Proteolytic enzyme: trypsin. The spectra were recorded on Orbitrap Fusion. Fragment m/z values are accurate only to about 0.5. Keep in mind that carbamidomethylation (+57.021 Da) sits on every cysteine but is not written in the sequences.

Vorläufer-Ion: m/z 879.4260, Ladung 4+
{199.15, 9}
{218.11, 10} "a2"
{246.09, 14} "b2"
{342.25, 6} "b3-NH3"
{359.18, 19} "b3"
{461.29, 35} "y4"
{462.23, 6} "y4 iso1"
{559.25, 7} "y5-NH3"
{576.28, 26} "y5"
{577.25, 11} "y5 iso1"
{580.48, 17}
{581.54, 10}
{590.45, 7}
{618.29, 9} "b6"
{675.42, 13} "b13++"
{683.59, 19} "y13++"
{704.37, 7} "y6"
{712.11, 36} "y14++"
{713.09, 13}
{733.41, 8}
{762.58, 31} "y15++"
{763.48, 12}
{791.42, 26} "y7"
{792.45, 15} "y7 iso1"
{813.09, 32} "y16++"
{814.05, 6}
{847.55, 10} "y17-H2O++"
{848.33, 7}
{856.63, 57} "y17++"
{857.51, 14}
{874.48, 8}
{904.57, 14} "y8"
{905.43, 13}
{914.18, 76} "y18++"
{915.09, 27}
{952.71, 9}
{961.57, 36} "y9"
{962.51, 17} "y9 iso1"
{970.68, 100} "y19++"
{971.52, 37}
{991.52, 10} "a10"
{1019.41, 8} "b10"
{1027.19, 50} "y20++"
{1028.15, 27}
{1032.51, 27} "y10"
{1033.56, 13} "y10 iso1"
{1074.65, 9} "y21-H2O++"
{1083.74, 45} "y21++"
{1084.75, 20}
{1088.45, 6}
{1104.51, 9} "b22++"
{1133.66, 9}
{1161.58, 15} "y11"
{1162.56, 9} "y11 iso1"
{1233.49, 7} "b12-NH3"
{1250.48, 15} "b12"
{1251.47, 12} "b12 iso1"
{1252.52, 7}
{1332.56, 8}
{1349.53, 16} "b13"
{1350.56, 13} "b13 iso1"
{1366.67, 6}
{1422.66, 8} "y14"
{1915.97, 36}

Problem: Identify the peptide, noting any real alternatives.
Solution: NMITGTSQADCAVLIIDSTTGGFEAGISKDGQTR (99%)

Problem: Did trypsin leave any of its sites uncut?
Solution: Total missed: 1 (after K29).

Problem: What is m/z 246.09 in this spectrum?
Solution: For m/z 246.09, the assignment is b2: the first 2 residues (NM), charge 1+.

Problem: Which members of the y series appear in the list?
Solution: y4, y5, y6, y7, y8, y9, y10, y11, y13, y14, y15, y16, y17, y18, y19, y20 and y21.

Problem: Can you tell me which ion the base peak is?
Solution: m/z 970.68, ion y19++, the last 19 residues (IDSTTGGFEAGISKDGQTR), charge 2+.